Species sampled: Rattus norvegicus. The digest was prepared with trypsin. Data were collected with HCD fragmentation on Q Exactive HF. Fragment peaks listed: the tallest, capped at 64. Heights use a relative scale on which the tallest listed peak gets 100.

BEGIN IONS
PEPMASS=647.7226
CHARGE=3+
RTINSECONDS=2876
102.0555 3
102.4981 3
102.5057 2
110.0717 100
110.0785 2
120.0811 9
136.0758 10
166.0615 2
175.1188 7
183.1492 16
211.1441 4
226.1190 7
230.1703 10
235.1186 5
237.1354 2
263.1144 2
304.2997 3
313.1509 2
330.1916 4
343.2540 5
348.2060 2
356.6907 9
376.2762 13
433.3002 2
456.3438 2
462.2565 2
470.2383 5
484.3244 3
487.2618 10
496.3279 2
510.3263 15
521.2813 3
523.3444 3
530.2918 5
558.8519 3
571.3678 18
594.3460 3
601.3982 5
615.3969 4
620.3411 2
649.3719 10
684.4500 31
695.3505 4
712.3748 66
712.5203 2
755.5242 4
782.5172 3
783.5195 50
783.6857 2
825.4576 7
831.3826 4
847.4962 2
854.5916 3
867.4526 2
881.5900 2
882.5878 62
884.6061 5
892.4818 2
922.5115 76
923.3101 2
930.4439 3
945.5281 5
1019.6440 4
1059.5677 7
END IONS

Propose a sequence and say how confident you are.
[TMT6plex]-LLDLVVHPIPQPSQR
Posterior probability: 99%

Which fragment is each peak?
110.07 -> Imm-H, 175.12 -> y1, 183.15 -> internal PI-CO, 211.14 -> internal PI, 226.12 -> internal PQ, 230.17 -> tag ion, 235.12 -> internal HP, 237.14 -> internal VH, 313.15 -> internal QPS, 343.25 -> b1, 348.21 -> internal HPI, 356.69 -> y6 2+, 456.34 -> b2, 470.24 -> y4-NH3, 487.26 -> y4, 510.33 -> b7 2+, 521.28 -> y9-H2O 2+, 530.29 -> y9 2+, 558.85 -> b8 2+, 571.37 -> b3, 615.40 -> b9 2+, 620.34 -> internal PIPQPS, 684.45 -> b4, 695.35 -> y6-NH3, 712.37 -> y6, 755.52 -> a5, 783.52 -> b5, 825.46 -> y7, 854.59 -> a6, 882.59 -> b6, 922.51 -> y8, 1019.64 -> b7, 1059.57 -> y9

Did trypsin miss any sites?
No site was missed.

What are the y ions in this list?
y1, y4, y6, y7, y8 and y9.